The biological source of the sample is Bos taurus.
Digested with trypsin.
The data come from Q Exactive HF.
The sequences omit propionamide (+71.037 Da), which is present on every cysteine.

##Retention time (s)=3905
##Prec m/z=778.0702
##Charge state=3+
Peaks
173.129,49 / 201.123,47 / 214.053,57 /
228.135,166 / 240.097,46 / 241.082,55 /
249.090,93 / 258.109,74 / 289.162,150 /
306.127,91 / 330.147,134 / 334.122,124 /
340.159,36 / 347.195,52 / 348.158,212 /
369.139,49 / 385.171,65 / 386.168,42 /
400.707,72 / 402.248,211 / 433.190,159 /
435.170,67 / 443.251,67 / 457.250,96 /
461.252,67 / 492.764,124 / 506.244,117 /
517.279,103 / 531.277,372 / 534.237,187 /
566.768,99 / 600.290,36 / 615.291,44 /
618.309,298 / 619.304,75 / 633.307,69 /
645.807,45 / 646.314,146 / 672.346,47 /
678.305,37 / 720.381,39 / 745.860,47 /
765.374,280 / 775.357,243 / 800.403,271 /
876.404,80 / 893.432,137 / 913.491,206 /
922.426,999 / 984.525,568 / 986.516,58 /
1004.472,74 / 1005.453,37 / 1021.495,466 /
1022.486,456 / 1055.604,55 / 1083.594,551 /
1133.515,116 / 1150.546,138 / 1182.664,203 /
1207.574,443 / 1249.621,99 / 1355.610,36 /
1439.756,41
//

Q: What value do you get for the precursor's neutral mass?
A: Mass (neutral) 2331.189 Da, computed as (m/z − 1.00728) × 3.

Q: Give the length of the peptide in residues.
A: 21 residues.

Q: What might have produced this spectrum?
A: [Gln->pyro-Glu]-QVIHPNQIAVVQEQFSPSAEK
Match probability: 99%

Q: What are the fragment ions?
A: 228.135: VQ internal | 240.097: QE-H2O internal | 258.109: QE internal | 340.159: PNQ internal | 347.195: y3 | 385.171: PSAE internal | 386.168: QEQ internal | 400.707: b7^2 | 457.250: b8^2 | 461.252: b4 | 492.764: b9^2 | 531.277: y5 | 566.768: y10-H2O^2 | 600.290: y6-H2O | 618.309: y6 | 672.346: b6 | 720.381: b13^2 | 765.374: y7 | 800.403: b7 | 876.404: y8-NH3 | 893.432: y8 | 913.491: b8 | 984.525: b9 | 1004.472: y9-H2O | 1005.453: y9-NH3 | 1022.486: y9 | 1055.604: a10 | 1083.594: b10 | 1133.515: y10-NH3 | 1150.546: y10 | 1182.664: b11 | 1249.621: y11 | 1439.756: b13
Probable second peptide in the scan: VTM[Oxidation]WVFEEDIGGR, charge 2, m/z 777.86; its peaks: 201.123: b2 | 289.162: y3 | 348.158: b3 | 402.248: y4 | 534.237: b4 | 633.307: b5 | 646.314: y6 | 775.357: y7 | 922.426: y8 | 1021.495: y9 | 1207.574: y10